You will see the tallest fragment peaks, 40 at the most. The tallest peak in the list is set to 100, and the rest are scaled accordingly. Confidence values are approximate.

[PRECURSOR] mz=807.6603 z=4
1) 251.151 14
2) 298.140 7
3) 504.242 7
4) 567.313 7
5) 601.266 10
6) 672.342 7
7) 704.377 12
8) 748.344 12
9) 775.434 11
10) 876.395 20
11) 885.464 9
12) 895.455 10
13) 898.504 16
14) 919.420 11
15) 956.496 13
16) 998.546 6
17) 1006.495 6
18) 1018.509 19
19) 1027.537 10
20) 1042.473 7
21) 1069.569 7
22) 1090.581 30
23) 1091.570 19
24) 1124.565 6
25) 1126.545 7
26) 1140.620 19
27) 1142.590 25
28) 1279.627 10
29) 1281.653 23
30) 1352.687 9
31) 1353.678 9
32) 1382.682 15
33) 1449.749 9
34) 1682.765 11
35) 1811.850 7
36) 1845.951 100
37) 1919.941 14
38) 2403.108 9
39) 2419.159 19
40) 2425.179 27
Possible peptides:
- K[Carbamidomethyl]LFTLDSLDYEPEAVAVHPGGGTVAVGGADGK - 20%
- KLFTLD[Carbamidomethyl]SLDYEPEAVAVHPGGGTVAVGGADGK - 10%
- [Carbamidomethyl]-KLFTLDSLDYEPEAVAVHPGGGTVAVGGADGK - 10%
The site of the modification is ambiguous.
Fragment matches for the leading candidate: 1845.951 y21 | 1090.581 b9 | 1142.590 y14 | 1382.682 b11 | 775.434 b6 | 1279.627 y15 | 1353.678 b26-H2O++ | 1449.749 y17 | 567.313 internal-PEAVAV | 504.242 y6 | 298.140 internal-PEA | 1124.565 y14-H2O

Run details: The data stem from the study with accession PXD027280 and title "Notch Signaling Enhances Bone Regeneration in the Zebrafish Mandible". Sample source (organism): Danio rerio. Conditions of this sample: material: regenerating mandible tissue. The peptides come from proteins digested with trypsin. Note that the instrument was Q Exactive HF. The software merged each recognised isotope cluster into one peak at charge 1.